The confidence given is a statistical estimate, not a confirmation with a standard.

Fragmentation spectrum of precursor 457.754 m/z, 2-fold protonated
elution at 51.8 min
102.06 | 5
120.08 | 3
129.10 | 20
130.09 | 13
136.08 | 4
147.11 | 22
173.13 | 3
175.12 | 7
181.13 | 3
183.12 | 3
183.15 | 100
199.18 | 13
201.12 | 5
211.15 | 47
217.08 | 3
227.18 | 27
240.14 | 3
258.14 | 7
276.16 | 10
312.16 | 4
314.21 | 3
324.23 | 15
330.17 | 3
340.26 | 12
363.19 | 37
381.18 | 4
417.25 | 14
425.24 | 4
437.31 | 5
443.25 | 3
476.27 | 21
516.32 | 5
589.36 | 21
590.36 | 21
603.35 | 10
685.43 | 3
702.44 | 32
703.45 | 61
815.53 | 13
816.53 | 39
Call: [Gln->pyro-Glu]-QSLSVLER
How sure: probable, 90%
Modifications: cyclisation to pyroglutamate on the N-terminus | Formula: C39H67N11O14 | Monoisotopic mass: 913.4869 Da | Protein match: Lipoyl synthase, mitochondrial (LIP5, P32875) | Protein positions: 301-308 | Precursor neutral mass: 913.493 Da | Order taken from the database: Q1-L3, L6-E7
Ions assigned:
417.25	y3
603.35	y5
175.12	y1
516.32	y4
102.06	E immonium
381.18	b4-H2O
312.16	b3

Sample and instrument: The sample is from Saccharomyces cerevisiae. Sample conditions: material: mitochondria; genotype: wild type; method: Orbitrap Exploris 480, DDA positive mode. Proteins were cut into peptides with trypsin. Tandem mass spectra were obtained by HCD.